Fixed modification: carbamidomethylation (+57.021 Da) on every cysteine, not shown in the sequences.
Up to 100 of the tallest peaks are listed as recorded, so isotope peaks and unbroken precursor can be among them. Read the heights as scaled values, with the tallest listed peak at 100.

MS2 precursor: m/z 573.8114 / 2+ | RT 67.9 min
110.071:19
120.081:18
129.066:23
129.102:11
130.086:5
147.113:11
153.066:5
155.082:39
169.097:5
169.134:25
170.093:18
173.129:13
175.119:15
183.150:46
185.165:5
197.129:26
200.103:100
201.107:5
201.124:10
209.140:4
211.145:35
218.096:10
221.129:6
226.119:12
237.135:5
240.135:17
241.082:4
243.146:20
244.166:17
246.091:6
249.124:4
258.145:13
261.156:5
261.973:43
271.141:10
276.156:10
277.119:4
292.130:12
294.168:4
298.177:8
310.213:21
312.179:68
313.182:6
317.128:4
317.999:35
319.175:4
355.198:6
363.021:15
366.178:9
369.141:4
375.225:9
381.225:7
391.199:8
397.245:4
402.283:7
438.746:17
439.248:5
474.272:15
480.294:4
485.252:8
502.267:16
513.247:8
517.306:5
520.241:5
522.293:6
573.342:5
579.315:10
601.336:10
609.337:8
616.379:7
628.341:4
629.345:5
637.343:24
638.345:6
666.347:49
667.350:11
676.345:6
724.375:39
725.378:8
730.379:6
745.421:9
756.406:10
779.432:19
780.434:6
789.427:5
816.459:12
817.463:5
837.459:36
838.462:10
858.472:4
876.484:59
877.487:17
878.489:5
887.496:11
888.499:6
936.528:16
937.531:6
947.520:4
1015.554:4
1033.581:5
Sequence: AGAAPISGFVEK
Confidence in the match: very high, 99%
Modified residues: none
Formula: C52H83N13O16
Error: +0.2 ppm
Share of listed intensity explained: 38%
Backbone bonds with an ion: 10 of 11
From protein: Branched-chain amino acid ABC transporter, permease protein (mglC, D5RD14)
Location: 159-170
Protein's organism: Fusobacterium nucleatum
Observed mass: 1145.608 Da
Matched peaks:
147.11	y1
276.16	y2
375.23	y3
522.29	y4
579.32	y5
666.35	y6
779.43	y7
876.48	y8
438.75	y8^2+
947.52	y9
129.07	b2
200.10	b3
271.14	b4
129.10	y1-18
130.09	y1-17
258.15	y2-18
858.47	y8-18
243.15	a4
240.14	internal AAP
292.13	internal SGF
298.18	internal PIS
355.20	internal PISG
391.20	internal SGFV
502.27	internal PISGF
601.34	internal PISGFV
120.08	Imm-F
201.11	b3 isotope
439.25	y8^2+ isotope
667.35	y6 isotope
780.43	y7 isotope
877.49	y8 isotope
878.49	y8 2nd isotope
Probable second peptide in the scan: LPVISPIDHR [z=2] - y1 175.12, b2 211.15, b3 310.21, y2 312.18, y5 637.34, y6 724.38, y7 837.46, y8 936.53, y9 1033.58

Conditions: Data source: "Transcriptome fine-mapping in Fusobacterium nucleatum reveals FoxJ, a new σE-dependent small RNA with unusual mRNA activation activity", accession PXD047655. Sample organism: Fusobacterium nucleatum subsp. nucleatum ATCC 23726. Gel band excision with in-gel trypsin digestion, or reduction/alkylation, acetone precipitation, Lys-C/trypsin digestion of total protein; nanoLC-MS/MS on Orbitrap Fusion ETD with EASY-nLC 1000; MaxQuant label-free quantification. Recorded for this sample: strain: ATCC 23726; material: cells; genome: NZ_CP028109.1. The peptides result from digestion with trypsin. Peptides were fragmented with HCD and the spectra were recorded on Orbitrap Fusion.